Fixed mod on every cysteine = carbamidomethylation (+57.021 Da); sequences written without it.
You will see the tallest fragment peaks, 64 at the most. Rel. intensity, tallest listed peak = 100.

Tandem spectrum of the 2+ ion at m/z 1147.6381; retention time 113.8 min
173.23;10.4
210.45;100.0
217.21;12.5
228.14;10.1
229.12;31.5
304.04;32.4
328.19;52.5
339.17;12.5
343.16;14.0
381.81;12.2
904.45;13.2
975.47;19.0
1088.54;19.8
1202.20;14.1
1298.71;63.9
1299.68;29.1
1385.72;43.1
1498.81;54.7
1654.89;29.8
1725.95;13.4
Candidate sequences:
#1 DLVLQAGVLSPLLAQLNDSEAK - 0.90
Modified residues: none
Theoretical neutral mass: 2293.2529 Da
Mass error: +3.8 ppm
Matched intensity: 62%
Organism: Toxoplasma gondii
Observed mass: 2293.262 Da
Residues whose order the peaks leave open: D1-L2, L4-Q5, G7-V8, P11-L12, Q15-K22
Peak labels:
173.23;10.4 "n/a"
210.45;100.0 "n/a"
217.21;12.5 "n/a"
228.14;10.1 "int. LN"
229.12;31.5 "b2"
304.04;32.4 "n/a"
328.19;52.5 "b3"
339.17;12.5 "n/a"
343.16;14.0 "int. LND"
381.81;12.2 "n/a"
904.45;13.2 "y8"
975.47;19.0 "y9"
1088.54;19.8 "y10"
1202.20;14.1 "n/a"
1298.71;63.9 "y12"
1299.68;29.1 "n/a"
1385.72;43.1 "y13"
1498.81;54.7 "y14"
1654.89;29.8 "y16"
1725.95;13.4 "y17"

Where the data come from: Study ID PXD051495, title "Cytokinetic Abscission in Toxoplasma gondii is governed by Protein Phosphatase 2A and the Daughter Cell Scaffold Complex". The sample derives from Toxoplasma gondii. Protease: trypsin. The instrument in this experiment was Q Exactive HF.